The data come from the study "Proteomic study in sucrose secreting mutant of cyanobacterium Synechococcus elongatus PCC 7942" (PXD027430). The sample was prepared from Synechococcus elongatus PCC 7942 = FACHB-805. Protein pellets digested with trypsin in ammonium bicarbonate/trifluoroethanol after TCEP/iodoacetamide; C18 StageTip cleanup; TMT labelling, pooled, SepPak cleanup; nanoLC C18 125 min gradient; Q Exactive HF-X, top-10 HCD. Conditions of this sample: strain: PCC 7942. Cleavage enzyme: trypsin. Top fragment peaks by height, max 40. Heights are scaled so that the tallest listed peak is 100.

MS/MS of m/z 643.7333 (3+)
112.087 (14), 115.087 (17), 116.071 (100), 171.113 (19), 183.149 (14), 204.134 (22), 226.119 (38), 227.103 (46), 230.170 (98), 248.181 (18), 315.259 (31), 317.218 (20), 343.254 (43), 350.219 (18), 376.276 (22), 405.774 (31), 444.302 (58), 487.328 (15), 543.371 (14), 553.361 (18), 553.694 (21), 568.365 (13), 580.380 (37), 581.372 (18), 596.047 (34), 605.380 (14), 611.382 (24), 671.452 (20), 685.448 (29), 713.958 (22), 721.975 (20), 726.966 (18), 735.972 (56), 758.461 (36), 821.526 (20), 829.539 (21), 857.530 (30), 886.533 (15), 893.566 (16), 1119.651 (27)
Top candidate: (tmt)-LTPLRPLRPLTPTQP
Assignment confidence: very likely, 90%
Alternative assignments: none found
Mods: a TMT 6/10/11-plex tag on the N-terminus
Calculated monoisotopic mass: 1928.1774 Da
Precursor mass error: +0.3 ppm
Backbone bonds with an ion: 4 of 14
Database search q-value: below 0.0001
Peak annotations: 116.071 y1; 1119.651 y10; 343.254 b1; 444.302 b2; 405.774 b5²⁺; 226.119 y2-H2O; 227.103 y2-NH3; 580.380 b8-NH3²⁺; 685.448 b10-NH3²⁺; 735.972 b11-NH3²⁺; 315.259 a1; 112.087 imm. R-NH3; 230.170 whole tag